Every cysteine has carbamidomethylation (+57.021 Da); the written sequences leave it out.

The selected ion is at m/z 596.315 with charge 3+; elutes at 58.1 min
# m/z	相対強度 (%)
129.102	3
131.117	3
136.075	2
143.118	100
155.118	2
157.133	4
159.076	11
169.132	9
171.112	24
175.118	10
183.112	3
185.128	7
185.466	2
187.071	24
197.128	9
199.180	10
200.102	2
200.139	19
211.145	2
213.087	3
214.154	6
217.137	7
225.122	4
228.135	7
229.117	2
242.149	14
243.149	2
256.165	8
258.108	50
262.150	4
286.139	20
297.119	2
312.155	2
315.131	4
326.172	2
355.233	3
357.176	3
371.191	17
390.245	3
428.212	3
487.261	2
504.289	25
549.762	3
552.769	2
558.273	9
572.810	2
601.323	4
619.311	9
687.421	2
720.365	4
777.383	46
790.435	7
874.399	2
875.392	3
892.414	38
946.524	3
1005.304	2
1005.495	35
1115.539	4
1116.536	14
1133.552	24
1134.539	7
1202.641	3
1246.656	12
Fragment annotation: y1 = 175.12; y2 = 262.15; y3 = 390.25; y4 = 504.29; y5 = 619.31; y6 = 720.37; y7 = 777.38; y8 = 892.41; y9 = 1005.50; y10 = 1133.55; b2 = 171.11; b3 = 286.14; b4 = 357.18; b5 = 428.21; y4-NH3 = 487.26; y8-H2O = 874.40; y8-NH3 = 875.39; y10-H2O = 1115.54; y10-NH3 = 1116.54; y10-H2O(2+) = 558.27; a2 = 143.12; internal-AL-CO = 157.13; internal-GT = 159.08; internal-AL = 185.13; internal-DA = 187.07; internal-LQ-CO = 214.15; internal-ID = 229.12; internal-LQ = 242.15; internal-AAL = 256.17; internal-DAA = 258.11; internal-LLQ = 355.23; internal-IDAA = 371.19
Call: GIDAALLQLDGTDNKSR
Confidence: almost certain
Calculated mass: 1785.9221 Da | Backbone bonds with an ion: 14 of 16 | From protein: Enolase (eno, A0A1I7NV47) | Protein positions: 89-105 | Observed mass: 1785.923 Da

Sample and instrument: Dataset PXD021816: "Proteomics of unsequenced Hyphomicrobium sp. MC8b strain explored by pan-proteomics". Biological source: Hyphomicrobium sp. MC8b. Sample conditions: strain: MC8b; material: cells; medium: mineral minimal medium; time: exponential phase; genome: PRJEB40967. Digestion was done with trypsin. Instrument: Q Exactive HF.